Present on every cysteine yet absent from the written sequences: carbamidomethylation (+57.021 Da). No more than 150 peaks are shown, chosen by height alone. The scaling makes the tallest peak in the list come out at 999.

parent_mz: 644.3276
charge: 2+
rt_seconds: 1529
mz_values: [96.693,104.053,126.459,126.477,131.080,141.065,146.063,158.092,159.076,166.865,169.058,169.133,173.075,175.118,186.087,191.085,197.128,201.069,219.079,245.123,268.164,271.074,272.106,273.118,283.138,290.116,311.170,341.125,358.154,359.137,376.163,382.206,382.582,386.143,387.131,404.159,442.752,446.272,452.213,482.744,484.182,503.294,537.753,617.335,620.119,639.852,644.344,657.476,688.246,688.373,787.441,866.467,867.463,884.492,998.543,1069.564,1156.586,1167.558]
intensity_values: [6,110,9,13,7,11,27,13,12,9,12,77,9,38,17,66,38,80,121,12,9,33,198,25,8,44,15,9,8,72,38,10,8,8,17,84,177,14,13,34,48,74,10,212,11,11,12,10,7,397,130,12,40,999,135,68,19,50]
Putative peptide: MSANPVANGGTIR
Match probability: 99%
Alternatives: none
Mods: none
Formula: C52H90N18O18S
Monoisotopic mass: 1286.6401 Da
Share of listed intensity explained: 89%
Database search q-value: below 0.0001
Explained peaks:
- 884.492: y(9)+
- 688.373: y(7)+
- 617.335: y(6)+
- 272.106: b(3)-H2O+
- 442.752: y(9)++
- 998.543: y(10)+
- 787.441: y(8)+
- 219.079: b(2)+
- 104.053: immonium M
- 404.159: b(4)+
- 201.069: b(2)-H2O+
- 169.133: int. PV-CO
- 503.294: y(5)+
- 1069.564: y(11)+
- 191.085: a(2)+
- 484.182: b(5)-NH3+
- 290.116: b(3)+
- 867.463: y(9)-NH3+
- 376.163: a(4)+
- 175.118: y(1)+
- 197.128: int. PV
- 273.118: int. SAN
- 186.087: int. AN
- 387.131: b(4)-NH3+
- 311.170: int. NPV
- 446.272: y(4)+
- 158.092: y(1)-NH3+
- 159.076: int. SA
- 141.065: int. SA-H2O
- 382.206: int. ANPV
- 268.164: int. PVA
- 283.138: int. ANP
- 131.080: int. SA-CO

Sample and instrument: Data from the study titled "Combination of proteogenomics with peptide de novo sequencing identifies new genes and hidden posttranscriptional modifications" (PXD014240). Sample: Sordaria macrospora. The sample: strain: R19027 (wild type); genotype: wild type; genome: PRJNA391581; material: mycelium; time: 7 days; medium: BMM liquid medium; method: trypsin digestion, pH 8. Digestion: trypsin.